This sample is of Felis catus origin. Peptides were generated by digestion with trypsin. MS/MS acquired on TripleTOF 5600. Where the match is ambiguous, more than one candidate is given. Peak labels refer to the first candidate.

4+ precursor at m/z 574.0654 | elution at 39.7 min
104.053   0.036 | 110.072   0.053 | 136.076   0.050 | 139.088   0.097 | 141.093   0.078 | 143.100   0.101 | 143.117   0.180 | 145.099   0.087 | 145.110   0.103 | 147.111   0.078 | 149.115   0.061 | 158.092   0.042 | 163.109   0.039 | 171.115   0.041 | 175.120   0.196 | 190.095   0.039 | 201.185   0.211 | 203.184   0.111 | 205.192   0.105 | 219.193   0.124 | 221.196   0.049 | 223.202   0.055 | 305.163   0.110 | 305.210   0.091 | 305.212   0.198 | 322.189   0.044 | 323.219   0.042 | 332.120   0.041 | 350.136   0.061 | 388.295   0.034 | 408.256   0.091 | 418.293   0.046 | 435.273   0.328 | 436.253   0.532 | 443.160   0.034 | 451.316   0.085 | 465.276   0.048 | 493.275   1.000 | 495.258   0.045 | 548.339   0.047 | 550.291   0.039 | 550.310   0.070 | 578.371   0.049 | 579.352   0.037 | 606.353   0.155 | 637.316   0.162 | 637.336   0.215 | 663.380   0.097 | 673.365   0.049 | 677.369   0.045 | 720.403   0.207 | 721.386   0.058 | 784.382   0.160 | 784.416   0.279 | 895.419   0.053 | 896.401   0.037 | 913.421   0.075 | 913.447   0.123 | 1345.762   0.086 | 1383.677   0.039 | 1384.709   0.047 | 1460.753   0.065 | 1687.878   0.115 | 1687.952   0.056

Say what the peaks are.
104.053	M immonium
143.117	GI-CO internal
158.092	y1-NH3
171.115	GI internal
175.120	y1
305.163	y2-NH3
305.212	cleaved tag
322.189	y2
350.136	FSD internal
408.256	a1
435.273	y3
436.253	b1
465.276	a2
493.275	b2
550.291	y4
578.371	a3
606.353	b3
637.336	y5
663.380	b4
673.365	y8 2+
720.403	b5
895.419	y7-H2O
896.401	y7-NH3
913.447	y7
1345.762	y8
1460.753	y9
1687.878	y12

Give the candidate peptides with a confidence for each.
(itraq8)-MGIGGLDK(itraq8)EFSDIFR - 0.99

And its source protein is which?
Vesicle-fusing ATPase (NSF, A0ABI7Y1H0), residues 320 to 334.

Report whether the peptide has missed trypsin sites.
The enzyme failed to cut after K8, giving a count of 1.

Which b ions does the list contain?
b1, b2, b3, b4 and b5.